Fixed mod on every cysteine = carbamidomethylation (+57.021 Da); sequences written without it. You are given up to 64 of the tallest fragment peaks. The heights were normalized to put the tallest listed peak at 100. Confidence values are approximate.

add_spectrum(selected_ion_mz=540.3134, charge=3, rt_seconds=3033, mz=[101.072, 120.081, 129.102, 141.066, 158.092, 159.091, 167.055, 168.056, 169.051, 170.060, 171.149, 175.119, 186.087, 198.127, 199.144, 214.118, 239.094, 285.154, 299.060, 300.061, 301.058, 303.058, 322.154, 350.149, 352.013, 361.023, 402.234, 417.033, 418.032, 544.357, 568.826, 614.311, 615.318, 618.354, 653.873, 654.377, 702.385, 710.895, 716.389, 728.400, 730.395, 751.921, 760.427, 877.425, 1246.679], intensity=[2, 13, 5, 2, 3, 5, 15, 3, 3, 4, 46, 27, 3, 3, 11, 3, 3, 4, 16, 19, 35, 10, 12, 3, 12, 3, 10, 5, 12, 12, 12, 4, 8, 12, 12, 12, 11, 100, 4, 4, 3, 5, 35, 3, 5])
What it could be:
1. VVNAVLTQIDQIKR + a sodium ion in place of a proton (+21.982 Da) (site open) (90%)
Protein match: Pachytene checkpoint protein 2 homolog (TRIP13, Q15645)
Location: 276-289
Protein's organism: Homo sapiens
Assigned peaks:
* 175.12 = y1
* 544.36 = y4
* 568.83 = y9(2+)
* 618.35 = y10(2+)
* 653.87 = y11(2+)
* 710.90 = y12(2+)
* 760.43 = y13(2+)
* 199.14 = b2
* 158.09 = y1-NH3
* 702.39 = y12-NH3(2+)
* 751.92 = y13-NH3(2+)
* 171.15 = a2
* 186.09 = int NA
* 214.12 = int VN
* 285.15 = int VNA
* 101.07 = Imm-Q
* 654.38 = y11(2+) 13C

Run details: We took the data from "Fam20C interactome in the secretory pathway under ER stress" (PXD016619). Sample source (organism): Homo sapiens. Recorded for this sample: strain: HepG2; material: cells; genotype: FLAG-tagged Fam20C overexpression; extract: anti-FLAG immunoprecipitation, in-gel digest. Protein cleavage by trypsin. Fragmentation was carried out by HCD, with Q Exactive as the instrument.